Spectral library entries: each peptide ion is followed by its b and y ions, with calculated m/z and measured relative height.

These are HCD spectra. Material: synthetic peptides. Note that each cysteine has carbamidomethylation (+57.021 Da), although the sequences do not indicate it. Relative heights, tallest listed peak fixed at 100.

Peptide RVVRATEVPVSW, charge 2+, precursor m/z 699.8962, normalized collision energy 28
1242.684,9.0 [y11]; 1143.616,2.0 [y10]
1107.663,6.0 [b10]; 1044.547,2.0 [y9]
911.542,17.0 [b8]; 812.474,14.0 [b7]
683.431,2.0 [b6]; 597.851,100.0 [b11++]
587.319,22.0 [y5]; 582.383,4.0 [b5]
554.335,86.0 [b10++]; 511.346,9.0 [b4]
504.801,30.0 [b9++]; 488.250,78.0 [y4]
456.275,71.0 [b8++]; 406.741,54.0 [b7++]
391.198,3.0 [y3]; 355.245,3.0 [b3]
342.219,4.0 [b6++]; 292.129,85.0 [y2]
256.177,5.0 [b2]; 205.097,27.0 [y1]

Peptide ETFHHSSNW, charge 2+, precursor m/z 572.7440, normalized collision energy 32
940.391,30.6 [b8]; 767.322,37.5 [y6]
739.316,38.9 [b6]; 652.284,34.7 [b5]
319.140,38.9 [y2]; 205.097,100.0 [y1]

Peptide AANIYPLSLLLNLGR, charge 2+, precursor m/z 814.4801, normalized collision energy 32
1371.836,4.0 [y12]; 1258.752,32.0 [y11]
1095.688,100.0 [y10]; 998.636,4.0 [y9]
885.552,8.0 [y8]; 798.520,4.0 [y7]
685.436,4.0 [y6]; 629.880,3.0 [y11++]
572.352,5.0 [y5]; 548.348,2.0 [y10++]
533.272,4.0 [b5]; 459.267,4.0 [y4]
370.208,16.0 [b4]; 345.224,2.0 [y3]
257.124,40.0 [b3]; 232.140,2.0 [y2]
175.119,2.0 [y1]; 143.081,5.0 [b2]

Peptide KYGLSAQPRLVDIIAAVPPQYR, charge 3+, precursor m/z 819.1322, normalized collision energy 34
1328.732,3.0 [b12]; 1242.684,3.0 [y11]
1164.147,40.0 [y21++]; 1127.657,18.0 [y10]
1082.615,55.0 [y20++]; 1054.105,8.0 [y19++]
1014.573,11.0 [y9]; 997.563,27.0 [y18++]
954.047,10.0 [y17++]; 918.528,2.0 [y16++]
901.489,37.0 [y8]; 898.525,2.0 [b17++]
854.499,11.0 [y15++]; 848.991,12.0 [b16++]
830.452,23.0 [y7]; 813.472,13.0 [b15++]
805.972,1.0 [y14++]; 777.954,12.0 [b14++]
759.415,17.0 [y6]; 748.399,5.0 [b7]
721.412,15.0 [b13++]; 664.870,36.0 [b12++]
660.346,100.0 [y5]; 620.340,2.0 [b6]
607.356,3.0 [b11++]; 563.294,15.0 [y4]
549.303,3.0 [b5]; 501.280,2.0 [b9++]
462.271,4.0 [b4]; 349.187,3.0 [b3]
338.182,2.0 [y2]; 330.677,21.0 [y5++]
292.166,9.0 [b2]; 282.150,3.0 [y4++]
175.119,17.0 [y1]

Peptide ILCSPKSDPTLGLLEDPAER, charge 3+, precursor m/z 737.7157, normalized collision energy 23
1382.735,7.0 [b13]; 1269.651,21.0 [b12]
1213.642,6.0 [y11]; 1212.629,12.0 [b11]
1099.545,16.0 [b10]; 1049.528,2.0 [y19++]
999.511,42.0 [y9]; 992.986,14.0 [y18++]
942.489,12.0 [y8]; 912.971,2.0 [y17++]
901.445,7.0 [b8]; 870.448,4.0 [b16++]
869.455,2.0 [y16++]; 829.405,69.0 [y7]
812.934,8.0 [b15++]; 748.413,20.0 [b14++]
716.321,100.0 [y6]; 691.871,50.0 [b13++]
655.851,2.0 [y12++]; 635.329,95.0 [b12++]
607.325,6.0 [y11++]; 606.818,9.0 [b11++]
587.278,42.0 [y5]; 571.291,1.0 [b5]
556.801,7.0 [y10++]; 550.276,10.0 [b10++]
500.259,5.0 [y9++]; 499.752,1.0 [b9++]
474.238,5.0 [b4]; 472.251,46.0 [y4]
471.748,5.0 [y8++]; 415.206,11.0 [y7++]
387.206,11.0 [b3]; 227.175,13.0 [b2]
175.119,4.0 [y1]

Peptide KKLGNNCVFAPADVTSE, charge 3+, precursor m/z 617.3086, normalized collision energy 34
1132.593,11.0 [b10]; 1061.556,4.0 [b9]
914.488,4.0 [b8]; 815.419,2.0 [b7]
808.417,1.0 [b15++]; 757.893,4.0 [b14++]
718.325,1.0 [y7]; 708.359,26.0 [b13++]
655.389,2.0 [b6]; 650.845,4.0 [b12++]
615.327,2.0 [b11++]; 566.800,15.0 [b10++]
531.282,5.0 [b9++]; 457.747,5.0 [b8++]
408.213,4.0 [b7++]; 370.281,2.0 [b3]
336.140,10.0 [y3]; 328.198,2.0 [b6++]
257.197,3.0 [b2]; 235.092,100.0 [y2]
148.060,76.0 [y1]; 129.102,23.0 [b2++]